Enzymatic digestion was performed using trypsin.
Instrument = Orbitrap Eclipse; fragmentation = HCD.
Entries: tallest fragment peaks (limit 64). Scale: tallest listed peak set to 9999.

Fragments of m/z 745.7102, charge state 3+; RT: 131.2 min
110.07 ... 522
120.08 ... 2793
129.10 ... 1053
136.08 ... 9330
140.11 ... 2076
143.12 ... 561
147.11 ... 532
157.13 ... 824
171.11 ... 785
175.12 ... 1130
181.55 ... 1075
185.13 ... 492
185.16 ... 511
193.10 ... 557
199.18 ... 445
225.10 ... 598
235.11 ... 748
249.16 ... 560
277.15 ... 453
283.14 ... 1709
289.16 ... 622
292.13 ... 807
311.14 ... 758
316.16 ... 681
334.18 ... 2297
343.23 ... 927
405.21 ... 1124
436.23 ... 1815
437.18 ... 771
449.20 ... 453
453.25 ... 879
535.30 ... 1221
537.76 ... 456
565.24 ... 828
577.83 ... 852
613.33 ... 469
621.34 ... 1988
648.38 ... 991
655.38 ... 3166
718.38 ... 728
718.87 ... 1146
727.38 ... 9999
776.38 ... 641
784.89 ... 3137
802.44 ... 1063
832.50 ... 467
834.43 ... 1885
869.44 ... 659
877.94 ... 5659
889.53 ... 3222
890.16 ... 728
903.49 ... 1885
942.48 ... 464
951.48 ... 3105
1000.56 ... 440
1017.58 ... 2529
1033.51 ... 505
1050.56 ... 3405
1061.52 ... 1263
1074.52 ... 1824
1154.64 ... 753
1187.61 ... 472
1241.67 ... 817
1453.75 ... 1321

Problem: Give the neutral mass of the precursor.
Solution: From (m/z − 1.00728) × 3 we get 2234.109 Da.

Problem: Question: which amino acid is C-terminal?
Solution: Arginine (R)

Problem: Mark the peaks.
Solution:
175.12 → y1 +R
289.16 → y2 +N
436.23 → y3 +F
535.30 → y4 +V
648.38 → y5 +L
832.50 → y6 +K[+56.0262]
889.53 → y7 +G
1017.58 → y8 +Q
1154.64 → y9 +H
577.83 → y9^2
1241.67 → y10 +S
621.34 → y10^2
1453.75 → y12 +PD
727.38 → y12^2
784.89 → y13^2 +D
834.43 → y14^2 +V
877.94 → y15^2 +S
951.48 → y16^2 +F
1061.52 → y18^2 +GY
171.11 → b2 +LG
334.18 → b3 +Y
1000.56 → y8-NH3
718.38 → y12-H2O^2
718.87 → y12-NH3^2
776.38 → y13-NH3^2
869.44 → y15-NH3^2
942.48 → y16-H2O^2
316.16 → b3-H2O
143.12 → a2
225.10 → int SH
235.11 → int FS
283.14 → int YF-CO
311.14 → int YF
437.18 → int PDSH
449.20 → int FSVD
565.24 → int PDSHQ
110.07 → Imm-H
120.08 → Imm-F
136.08 → Imm-Y

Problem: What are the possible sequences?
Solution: LGYFSVDPDSHQGK[+56.0262]LVFNR - probable

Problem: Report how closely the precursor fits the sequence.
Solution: Referenced to the computed m/z of 745.7113, the error is -1.5 ppm.

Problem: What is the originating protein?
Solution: Glutamine--tRNA ligase (QARS1, P47897, Homo sapiens), residues 746 to 764.

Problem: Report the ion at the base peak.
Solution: m/z 727.38 corresponds to y12^2, i.e. the last 12 residues (PDSHQGKLVFNR), charge 2+.

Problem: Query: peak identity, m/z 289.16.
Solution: Ion: y2. m/z: 289.16. Corresponds to the last 2 residues (NR), charge 1+.